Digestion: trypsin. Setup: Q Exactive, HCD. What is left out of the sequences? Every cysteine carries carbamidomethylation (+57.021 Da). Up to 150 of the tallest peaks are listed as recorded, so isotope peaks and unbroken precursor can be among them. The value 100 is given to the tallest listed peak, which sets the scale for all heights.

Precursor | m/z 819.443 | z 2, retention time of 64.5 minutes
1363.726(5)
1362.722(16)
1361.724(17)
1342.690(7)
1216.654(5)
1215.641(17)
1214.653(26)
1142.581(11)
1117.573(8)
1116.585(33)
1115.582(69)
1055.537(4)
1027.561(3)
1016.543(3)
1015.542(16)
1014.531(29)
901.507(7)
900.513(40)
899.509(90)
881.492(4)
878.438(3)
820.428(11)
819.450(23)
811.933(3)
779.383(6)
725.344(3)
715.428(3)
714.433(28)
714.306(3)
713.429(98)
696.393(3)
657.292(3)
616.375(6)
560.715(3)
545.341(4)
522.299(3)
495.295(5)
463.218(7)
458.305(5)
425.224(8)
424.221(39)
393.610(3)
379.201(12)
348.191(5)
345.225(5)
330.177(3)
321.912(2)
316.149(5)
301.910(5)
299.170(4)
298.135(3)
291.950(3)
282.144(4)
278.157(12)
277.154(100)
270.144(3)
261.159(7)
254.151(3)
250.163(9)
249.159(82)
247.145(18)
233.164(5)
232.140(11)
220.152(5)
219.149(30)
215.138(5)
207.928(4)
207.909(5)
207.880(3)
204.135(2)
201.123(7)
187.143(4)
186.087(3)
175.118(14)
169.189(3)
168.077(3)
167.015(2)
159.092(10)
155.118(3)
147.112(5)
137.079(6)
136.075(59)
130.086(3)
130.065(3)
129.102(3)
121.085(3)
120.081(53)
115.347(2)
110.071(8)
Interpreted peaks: 175.118: y1 +R | 232.140: y2 +G | 345.225: y3 +L | 458.305: y4 +L | 545.341: y5 +S | 616.375: y6 +A | 713.429: y7 +P | 899.509: y8 +W | 1014.531: y9 +D | 1115.582: y10 +T | 1214.653: y11 +V | 1361.724: y12 +F | 277.154: b2 +YL | 424.221: b3 +F | 696.393: y7-17 | 881.492: y8-18 | 249.159: a2 | 201.123: VT internal | 219.149: FV-28 internal | 233.164: LF-28 internal | 247.145: FV internal | 261.159: LF internal | 316.149: VTD internal | 348.191: FVT internal | 463.218: FVTD internal | 120.081: immonium F | 136.075: immonium Y | 159.092: immonium W | 121.085: immonium F M+1 | 137.079: immonium Y M+1 | 220.152: FV-28 internal M+1 | 250.163: a2 M+1 | 278.157: b2 M+1 | 425.224: b3 M+1 | 714.433: y7 M+1 | 900.513: y8 M+1 | 1015.542: y9 M+1 | 1016.543: y9 M+2 | 1116.585: y10 M+1 | 1362.722: y12 M+1 | 1363.726: y12 M+2
Top candidate: YLFVTDWPASLLGR [0.99]
Explained intensity: 81%; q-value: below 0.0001; Measured neutral mass: 1636.871 Da; Stretches of unproven order: Y1-L2